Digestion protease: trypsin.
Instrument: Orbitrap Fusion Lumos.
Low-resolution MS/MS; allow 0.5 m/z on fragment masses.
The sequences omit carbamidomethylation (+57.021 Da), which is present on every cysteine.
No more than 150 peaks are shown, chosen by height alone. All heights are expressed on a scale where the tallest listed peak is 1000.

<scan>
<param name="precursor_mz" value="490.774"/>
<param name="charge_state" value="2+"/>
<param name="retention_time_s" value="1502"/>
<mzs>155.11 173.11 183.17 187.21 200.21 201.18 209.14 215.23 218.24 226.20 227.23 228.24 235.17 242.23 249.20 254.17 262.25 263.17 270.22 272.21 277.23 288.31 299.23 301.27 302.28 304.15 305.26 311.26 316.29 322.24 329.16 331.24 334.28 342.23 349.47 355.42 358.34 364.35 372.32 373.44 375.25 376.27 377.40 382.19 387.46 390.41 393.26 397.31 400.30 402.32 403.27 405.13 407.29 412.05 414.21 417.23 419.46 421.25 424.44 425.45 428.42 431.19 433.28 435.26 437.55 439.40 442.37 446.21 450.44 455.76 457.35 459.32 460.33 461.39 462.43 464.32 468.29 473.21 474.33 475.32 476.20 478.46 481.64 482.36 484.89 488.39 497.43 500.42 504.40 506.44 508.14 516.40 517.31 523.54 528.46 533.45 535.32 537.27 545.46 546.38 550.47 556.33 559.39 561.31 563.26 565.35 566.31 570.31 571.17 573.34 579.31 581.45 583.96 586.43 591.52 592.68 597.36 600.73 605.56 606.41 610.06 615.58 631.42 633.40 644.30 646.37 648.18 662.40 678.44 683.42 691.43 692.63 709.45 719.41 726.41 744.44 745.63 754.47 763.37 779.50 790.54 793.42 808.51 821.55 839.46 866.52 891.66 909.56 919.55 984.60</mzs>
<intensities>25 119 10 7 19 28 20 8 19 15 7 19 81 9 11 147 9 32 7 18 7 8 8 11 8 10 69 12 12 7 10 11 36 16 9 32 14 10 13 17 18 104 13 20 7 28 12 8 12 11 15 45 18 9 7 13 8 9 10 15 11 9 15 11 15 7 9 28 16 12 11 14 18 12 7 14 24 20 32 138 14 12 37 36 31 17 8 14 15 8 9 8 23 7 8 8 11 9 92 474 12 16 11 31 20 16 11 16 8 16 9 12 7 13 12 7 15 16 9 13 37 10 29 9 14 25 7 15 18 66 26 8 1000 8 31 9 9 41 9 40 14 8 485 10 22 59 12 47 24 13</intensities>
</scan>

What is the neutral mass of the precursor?
First m/z − 1.00728, then × 2: 979.533 Da.

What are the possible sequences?
ATVYAVASAK, firm, 99%

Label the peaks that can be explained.
709.45 y7; 808.51 y8; 546.38 y6; 254.17 b3-H2O; 475.32 y5; 173.11 b2; 376.27 y4; 305.26 y3; 909.56 y9; 355.42 y7(2+); 201.18 y2-NH3; 691.43 y7-H2O; 155.11 b2-H2O; 476.20 y5+i; 377.40 y4+i; 692.63 y7-H2O+i